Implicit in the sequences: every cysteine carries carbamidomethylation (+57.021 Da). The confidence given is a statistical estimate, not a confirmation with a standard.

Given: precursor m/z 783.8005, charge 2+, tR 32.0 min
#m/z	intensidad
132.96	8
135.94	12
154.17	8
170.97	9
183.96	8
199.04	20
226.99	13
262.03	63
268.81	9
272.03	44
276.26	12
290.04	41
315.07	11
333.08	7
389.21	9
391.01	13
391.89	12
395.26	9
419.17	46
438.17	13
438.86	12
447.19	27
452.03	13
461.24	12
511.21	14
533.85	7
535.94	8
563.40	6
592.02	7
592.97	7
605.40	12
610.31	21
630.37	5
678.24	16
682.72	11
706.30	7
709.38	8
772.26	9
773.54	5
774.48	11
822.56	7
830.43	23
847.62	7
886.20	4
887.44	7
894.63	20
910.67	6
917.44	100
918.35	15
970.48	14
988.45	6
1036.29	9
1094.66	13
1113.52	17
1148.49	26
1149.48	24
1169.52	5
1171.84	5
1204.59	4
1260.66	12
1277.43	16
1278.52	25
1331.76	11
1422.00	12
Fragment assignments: 276.26 -> y2 +TR, 447.19 -> y4 +GN, 610.31 -> y5 +Y, 773.54 -> y6 +Y, 830.43 -> y7 +G, 917.44 -> y8 +S, 988.45 -> y9 +A, 1148.49 -> y10 +C, 1277.43 -> y11 +E, 290.04 -> b2 +CE, 419.17 -> b3 +E, 970.48 -> y9-H2O, 630.37 -> y11-H2O++, 272.03 -> b2-H2O, 132.96 -> a1, 262.03 -> a2, 391.01 -> a3, 918.35 -> y8 13C, 1149.48 -> y10 13C
Ranking:
1. CEECASGYYGNTR	0.99
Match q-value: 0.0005; Protein's organism: Danio rerio; Order not shown by the fragments: C1-E2, G10-N11, T12-R13

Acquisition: The biological source of the sample is Danio rerio. Proteins were subjected to digestion with trypsin. Instrument used: LTQ Orbitrap. Fragmentation used: HCD. Low-resolution MS/MS; allow 0.5 m/z on fragment masses.